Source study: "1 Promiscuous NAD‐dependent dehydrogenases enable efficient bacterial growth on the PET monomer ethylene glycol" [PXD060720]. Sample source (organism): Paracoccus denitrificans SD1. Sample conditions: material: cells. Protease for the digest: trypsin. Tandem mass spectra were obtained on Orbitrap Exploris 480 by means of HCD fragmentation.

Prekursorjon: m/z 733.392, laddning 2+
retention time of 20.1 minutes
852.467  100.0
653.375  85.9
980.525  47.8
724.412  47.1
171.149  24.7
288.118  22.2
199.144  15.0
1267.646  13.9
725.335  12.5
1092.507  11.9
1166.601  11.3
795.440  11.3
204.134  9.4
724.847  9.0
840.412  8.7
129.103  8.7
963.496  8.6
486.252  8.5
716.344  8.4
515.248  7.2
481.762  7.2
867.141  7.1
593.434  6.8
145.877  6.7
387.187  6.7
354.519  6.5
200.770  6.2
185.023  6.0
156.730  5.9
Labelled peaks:
653.375 → y_7
724.412 → y_8
795.440 → y_9
852.467 → y_10
980.525 → y_11
1166.601 → y_13
1267.646 → y_14
199.144 → b_2
486.252 → b_5
725.335 → b_8-NH3
963.496 → b_11-H2O
171.149 → a_2
288.118 → int TGE
387.187 → int VTGE
First choice: VVTGEQGAAPAAAAPR
Probability correct: 90%
Also possible: -
Elemental formula: C62H104N20O21
Calculated mass: 1464.7685 Da
Intensity explained: 78%
Bonds covered: 7 of 15
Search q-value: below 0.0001